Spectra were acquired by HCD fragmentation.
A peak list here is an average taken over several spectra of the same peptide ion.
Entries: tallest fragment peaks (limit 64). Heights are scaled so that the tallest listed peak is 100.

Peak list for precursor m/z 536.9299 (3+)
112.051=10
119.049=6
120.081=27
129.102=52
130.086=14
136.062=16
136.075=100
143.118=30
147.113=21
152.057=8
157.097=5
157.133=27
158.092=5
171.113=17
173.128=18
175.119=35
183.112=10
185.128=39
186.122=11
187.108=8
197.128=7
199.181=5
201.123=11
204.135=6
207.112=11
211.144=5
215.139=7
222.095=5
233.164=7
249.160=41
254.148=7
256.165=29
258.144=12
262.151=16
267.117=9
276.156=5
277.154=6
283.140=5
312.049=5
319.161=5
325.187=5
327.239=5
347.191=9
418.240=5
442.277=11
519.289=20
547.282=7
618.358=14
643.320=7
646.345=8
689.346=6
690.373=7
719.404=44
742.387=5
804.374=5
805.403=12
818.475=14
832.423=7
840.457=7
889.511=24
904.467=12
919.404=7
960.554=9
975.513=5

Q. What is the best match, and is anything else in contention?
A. YILDGKDN(deam)NDIAEK
Reliability: 90%
Alternatives: YILDGKDNN(deam)DIAEK 10%
Too few site-determining ions to place the modification firmly.

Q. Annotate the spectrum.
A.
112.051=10 none
119.049=6 none
120.081=27 none
129.102=52 y1-H2O
130.086=14 y1-NH3
136.062=16 none
136.075=100 imm Y
143.118=30 none
147.113=21 y1
152.057=8 none
157.097=5 none
157.133=27 none
158.092=5 none
171.113=17 none
173.128=18 none
175.119=35 none
183.112=10 none
185.128=39 none
186.122=11 none
187.108=8 none
197.128=7 none
199.181=5 none
201.123=11 none
204.135=6 none
207.112=11 none
211.144=5 none
215.139=7 none
222.095=5 none
233.164=7 none
249.160=41 a2
254.148=7 none
256.165=29 none
258.144=12 y2-H2O
262.151=16 none
267.117=9 none
276.156=5 y2
277.154=6 b2
283.140=5 none
312.049=5 none
319.161=5 none
325.187=5 none
327.239=5 none
347.191=9 y3
418.240=5 none
442.277=11 none
519.289=20 none
547.282=7 none
618.358=14 none
643.320=7 none
646.345=8 none
689.346=6 y6
690.373=7 b6
719.404=44 none
742.387=5 none
804.374=5 y7
805.403=12 b7
818.475=14 none
832.423=7 none
840.457=7 none
889.511=24 none
904.467=12 none
919.404=7 y8
960.554=9 none
975.513=5 none